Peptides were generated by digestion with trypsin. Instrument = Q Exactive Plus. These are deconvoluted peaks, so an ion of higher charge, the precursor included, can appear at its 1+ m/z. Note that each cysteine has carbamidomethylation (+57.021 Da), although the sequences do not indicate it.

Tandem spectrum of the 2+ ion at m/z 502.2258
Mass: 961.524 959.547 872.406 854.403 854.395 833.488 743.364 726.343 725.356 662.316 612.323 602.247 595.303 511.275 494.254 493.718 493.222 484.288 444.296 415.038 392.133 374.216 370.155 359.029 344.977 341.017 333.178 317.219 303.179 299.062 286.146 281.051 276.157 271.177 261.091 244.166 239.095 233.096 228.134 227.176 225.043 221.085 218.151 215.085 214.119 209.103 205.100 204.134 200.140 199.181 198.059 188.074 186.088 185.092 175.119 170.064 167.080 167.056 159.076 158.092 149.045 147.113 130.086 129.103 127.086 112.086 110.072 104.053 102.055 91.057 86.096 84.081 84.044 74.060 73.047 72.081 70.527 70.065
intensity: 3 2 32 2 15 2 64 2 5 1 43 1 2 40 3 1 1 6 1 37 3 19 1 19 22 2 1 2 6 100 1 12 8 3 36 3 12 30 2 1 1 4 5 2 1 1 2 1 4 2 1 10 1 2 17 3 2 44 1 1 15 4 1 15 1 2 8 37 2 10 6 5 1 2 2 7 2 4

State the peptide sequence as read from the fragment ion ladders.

Taking the precursor at m/z 502.2258 with its charge of 2+, we get a neutral mass of 1002.437 Da.

y series, read from the C-terminus, starting from water plus a proton (19.018):
y1 175.119: +156.101 = R
y2 303.179: +128.060 = Q
y3 374.216: +71.037 = A
y4 511.275: +137.059 = H
y5 612.323: +101.048 = T
y6 743.364: +131.041 = M
y7 872.406: +129.042 = E
The gap from the last y ion to the whole peptide (MH+) is 131.04, which corresponds to M

The b-ion series, read from the N-terminus, with a start of 1.007 (one proton):
b2 261.091: +260.084 = a gap (could be E + M, in either order)
b3 392.133: +131.042 = M

With a calculated mass of 1002.438 Da, MEMTHAQR is the matched peptide.

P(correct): 99%
Fragment ions:
175.119,y1
303.179,y2
374.216,y3
511.275,y4
612.323,y5
743.364,y6
872.406,y7
261.091,b2
392.133,b3
158.092,y1-NH3
494.254,y4-NH3
725.356,y6-H2O
726.343,y6-NH3
854.395,y7-H2O
233.096,a2
493.222,precursor-H2O^2
493.718,precursor-NH3^2
209.103,int HA
370.155,int MTH
74.060,imm. T
84.044,imm. E-H2O
102.055,imm. E
104.053,imm. M
110.072,imm. H
112.086,imm. R-NH3